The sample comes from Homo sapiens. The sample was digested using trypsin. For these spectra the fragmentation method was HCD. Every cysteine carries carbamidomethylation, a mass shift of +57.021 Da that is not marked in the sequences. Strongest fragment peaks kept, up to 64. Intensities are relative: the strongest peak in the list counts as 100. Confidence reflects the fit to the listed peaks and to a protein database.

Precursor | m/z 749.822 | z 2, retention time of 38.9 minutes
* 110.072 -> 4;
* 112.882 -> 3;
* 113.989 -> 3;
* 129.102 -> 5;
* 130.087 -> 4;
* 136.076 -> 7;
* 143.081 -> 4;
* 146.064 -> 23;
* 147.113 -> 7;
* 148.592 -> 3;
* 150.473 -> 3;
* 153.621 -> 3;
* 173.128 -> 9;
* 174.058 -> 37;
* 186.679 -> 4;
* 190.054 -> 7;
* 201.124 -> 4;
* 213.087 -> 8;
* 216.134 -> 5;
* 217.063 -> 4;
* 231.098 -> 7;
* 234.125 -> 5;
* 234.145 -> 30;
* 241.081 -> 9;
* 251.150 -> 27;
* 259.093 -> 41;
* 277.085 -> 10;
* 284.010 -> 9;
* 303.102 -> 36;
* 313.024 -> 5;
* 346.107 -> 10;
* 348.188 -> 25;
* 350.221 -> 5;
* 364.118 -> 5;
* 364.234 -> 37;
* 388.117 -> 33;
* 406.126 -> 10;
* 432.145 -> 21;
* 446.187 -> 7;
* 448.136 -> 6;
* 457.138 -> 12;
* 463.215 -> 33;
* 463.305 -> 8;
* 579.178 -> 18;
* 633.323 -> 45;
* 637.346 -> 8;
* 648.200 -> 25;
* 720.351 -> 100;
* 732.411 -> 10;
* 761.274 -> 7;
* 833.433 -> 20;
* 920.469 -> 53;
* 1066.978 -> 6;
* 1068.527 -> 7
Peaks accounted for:
m/z 147.113: y1
m/z 234.145: y2
m/z 348.188: y3
m/z 463.215: y4
m/z 633.323: y6
m/z 720.351: y7
m/z 833.433: y8
m/z 920.469: y9
m/z 174.058: b1
m/z 303.102: b2
m/z 432.145: b3
m/z 579.178: b4
m/z 129.102: y1-H2O
m/z 130.087: y1-NH3
m/z 216.134: y2-H2O
m/z 446.187: y4-NH3
m/z 648.200: b5-H2O
m/z 146.064: a1
m/z 173.128: int. SL-CO
m/z 201.124: int. SL
m/z 231.098: int. EE-CO
m/z 241.081: int. EE-H2O
m/z 259.093: int. EE
m/z 277.085: int. EM(ox)
m/z 346.107: int. EM(ox)S-H2O
m/z 364.118: int. EM(ox)S
m/z 388.117: int. EEM(ox)-H2O
m/z 406.126: int. EEM(ox)
First choice: (ac)-MEEM(ox)SLSGLDNSK (high, 99%)
Mods: acetylation on the N-terminus and oxidation on M4; Formula: C59H99N15O26S2; Theoretical neutral mass: 1497.6327 Da; Share of listed intensity explained: 76%; Cleavages seen: 11 of 12